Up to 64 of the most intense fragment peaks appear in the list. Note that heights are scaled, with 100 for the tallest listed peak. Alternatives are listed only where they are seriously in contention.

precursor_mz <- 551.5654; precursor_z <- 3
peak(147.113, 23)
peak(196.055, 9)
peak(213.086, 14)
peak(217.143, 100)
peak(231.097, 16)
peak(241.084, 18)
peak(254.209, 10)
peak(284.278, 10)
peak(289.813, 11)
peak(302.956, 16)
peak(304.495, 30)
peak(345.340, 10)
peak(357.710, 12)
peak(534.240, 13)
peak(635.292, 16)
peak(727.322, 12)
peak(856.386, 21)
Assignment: EEPKEEEM(ox)TEEEK (prob. 0.90)
Mods: oxidation on M8 | Formula: C66H105N15O32S | Calculated monoisotopic mass: 1651.6771 Da | Error: -1.6 ppm | Explained intensity: 25% | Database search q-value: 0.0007 | Protein: Transcription elongation regulator 1 (TCERG1, O14776) | Location: 504-516 | Organism: Homo sapiens
Annotation: y1 (147.113) | a2 (231.097) | b2-H2O (241.084) | y4 (534.240) | y5 (635.292)

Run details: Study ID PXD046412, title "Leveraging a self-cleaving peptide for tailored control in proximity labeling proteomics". Taxonomy: Homo sapiens. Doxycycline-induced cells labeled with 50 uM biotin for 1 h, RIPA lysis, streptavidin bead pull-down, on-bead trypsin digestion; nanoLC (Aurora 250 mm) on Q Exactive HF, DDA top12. Conditions of this sample: material: cells; extract: streptavidin pull-down of biotinylated proteins. Enzymatic digestion was performed using trypsin. Instrument = Q Exactive HF. Processing: isotope clusters collapsed and converted to charge 1; other peaks left as measured.